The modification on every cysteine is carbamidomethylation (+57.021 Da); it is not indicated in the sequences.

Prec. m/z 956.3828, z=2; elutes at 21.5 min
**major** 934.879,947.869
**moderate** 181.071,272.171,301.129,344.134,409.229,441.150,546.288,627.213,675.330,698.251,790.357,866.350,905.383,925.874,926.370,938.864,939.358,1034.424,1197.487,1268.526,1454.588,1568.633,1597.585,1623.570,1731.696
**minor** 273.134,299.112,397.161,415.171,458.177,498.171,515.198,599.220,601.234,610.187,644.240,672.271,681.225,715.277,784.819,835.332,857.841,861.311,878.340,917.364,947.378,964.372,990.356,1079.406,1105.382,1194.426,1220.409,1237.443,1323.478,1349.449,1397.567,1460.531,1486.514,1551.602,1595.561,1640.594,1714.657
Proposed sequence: [Carbamyl]-HYNGEAYEDDEHHPR
Probability correct: 99%
Lower-ranked matches: none close
Calculated mass: 1910.7568 Da; Mass error: -3.0 ppm; Cleavages seen: 13 of 14; From protein: DnaJ homolog subfamily A member 1 (DNAJA1, P31689); Position in protein: 375-389; Neutral mass: 1910.751 Da
Peak annotations: b_1 181.07 | y_2 272.17 | b_2 344.13 | y_3 409.23 | b_3-NH3 441.15 | b_3 458.18 | b_4-NH3 498.17 | b_4 515.20 | y_4 546.29 | b_5-NH3 627.21 | b_5 644.24 | y_5 675.33 | b_6-NH3 698.25 | b_6 715.28 | y_13^2 784.82 | y_6 790.36 | y_14-NH3^2 857.84 | b_7-NH3 861.31 | y_14^2 866.35 | b_7 878.34 | y_7 905.38 | prec-H2O^2 947.38 | prec-NH3^2 947.87 | b_8-NH3 990.36 | y_8 1034.42 | b_9-NH3 1105.38 | y_9 1197.49 | b_10-NH3 1220.41 | b_10 1237.44 | y_10 1268.53 | b_11-NH3 1349.45 | y_11 1397.57 | y_12 1454.59 | b_12-NH3 1486.51 | y_13-NH3 1551.60 | y_13 1568.63 | b_13-NH3 1623.57 | b_13 1640.59 | y_14-NH3 1714.66 | y_14 1731.70

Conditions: In terms of species, the sample is from Homo sapiens. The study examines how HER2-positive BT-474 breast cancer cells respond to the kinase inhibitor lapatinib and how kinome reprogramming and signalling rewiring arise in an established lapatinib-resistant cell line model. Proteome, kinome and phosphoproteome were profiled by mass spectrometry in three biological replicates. The protease here was trypsin. Fragmentation was done with HCD.